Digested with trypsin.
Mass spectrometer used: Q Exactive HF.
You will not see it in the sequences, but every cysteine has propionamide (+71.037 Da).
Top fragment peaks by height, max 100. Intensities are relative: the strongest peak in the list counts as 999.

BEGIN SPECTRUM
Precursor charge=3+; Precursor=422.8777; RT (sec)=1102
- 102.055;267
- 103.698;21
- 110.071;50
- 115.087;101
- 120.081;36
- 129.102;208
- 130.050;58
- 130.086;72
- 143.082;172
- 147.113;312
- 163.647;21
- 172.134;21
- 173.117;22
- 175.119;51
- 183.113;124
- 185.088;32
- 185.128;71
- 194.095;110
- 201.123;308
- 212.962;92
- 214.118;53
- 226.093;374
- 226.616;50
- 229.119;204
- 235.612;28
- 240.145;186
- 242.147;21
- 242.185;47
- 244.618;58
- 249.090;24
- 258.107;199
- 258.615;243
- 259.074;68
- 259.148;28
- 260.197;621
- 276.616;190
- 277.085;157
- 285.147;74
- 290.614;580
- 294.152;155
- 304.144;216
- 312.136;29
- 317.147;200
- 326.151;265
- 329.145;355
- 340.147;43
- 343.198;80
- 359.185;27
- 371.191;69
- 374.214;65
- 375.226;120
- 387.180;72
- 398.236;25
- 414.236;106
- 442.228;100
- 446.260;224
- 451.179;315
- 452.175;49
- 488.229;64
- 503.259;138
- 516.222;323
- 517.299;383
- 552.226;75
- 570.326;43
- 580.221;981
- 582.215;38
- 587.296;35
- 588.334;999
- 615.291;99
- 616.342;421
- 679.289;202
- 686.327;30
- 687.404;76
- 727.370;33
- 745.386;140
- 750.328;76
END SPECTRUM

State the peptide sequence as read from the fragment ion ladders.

For the precursor at m/z 422.8777 in charge state 3+, the neutral mass is 1265.611 Da.

y series, C-terminal end first, starting from the mass of water plus a proton (19.018):
y1 147.113: +128.095 = K
y2 260.197: +113.084 = L/I
y3 375.226: +115.029 = D
y4 446.260: +71.034 = A
y5 517.299: +71.039 = A
y6 588.334: +71.035 = A
y7 687.404: +99.070 = V
Remainder from the last y ion to MH+: 579.21 = a gap (residues unknown)

b-ion ladder, read starting at the N-terminus, from a single proton (1.007):
b2 304.144: +303.137 = perhaps M(+15.99) + R (order unknown)
b3 451.179: +147.035 = M(+15.99)
b4 580.221: +129.042 = E
b5 679.289: +99.068 = V
b6 750.328: +71.039 = A

Sequence with mass gaps: (303.137 Da)M[+15.9949]EVAAADLK. I and L are not distinguished.

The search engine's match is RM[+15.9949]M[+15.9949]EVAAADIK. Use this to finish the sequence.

The gap of 303.137 is RM[+15.9949], calculated 303.137.
Total: 1265.611 Da calculated, 1265.611 Da from the precursor.

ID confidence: almost certain
Assigned peaks: 588.334 y6, 580.221 b4, 260.197 y2, 290.614 b4^2, 517.299 y5, 226.093 b3^2, 329.145 int(AAAD), 516.222 b4-CH4SO, 451.179 b3, 147.113 y1, 201.123 int(EV-CO), 102.055 Imm-E, 446.260 y4, 304.144 b2, 129.102 y1-H2O, 229.119 int(EV), 679.289 b5, 258.107 int(AAD), 240.145 b2-CH4SO, 143.082 int(AA), 277.085 int(M[+15.9949]E), 375.226 y3, 115.087 int(AA-CO), 615.291 b5-CH4SO, 750.328 b6, 687.404 y7, 552.226 a4, 387.180 b3-CH4SO, 130.086 y1-NH3, 371.191 int(EVAA), 259.074 int(M[+15.9949]E-H2O), 214.118 int(AAA), 242.185 y2-H2O, 340.147 b5^2, 570.326 y6-H2O, 686.327 b6-CH4SO, 249.090 int(M[+15.9949]E-CO), 242.147 int(VAA)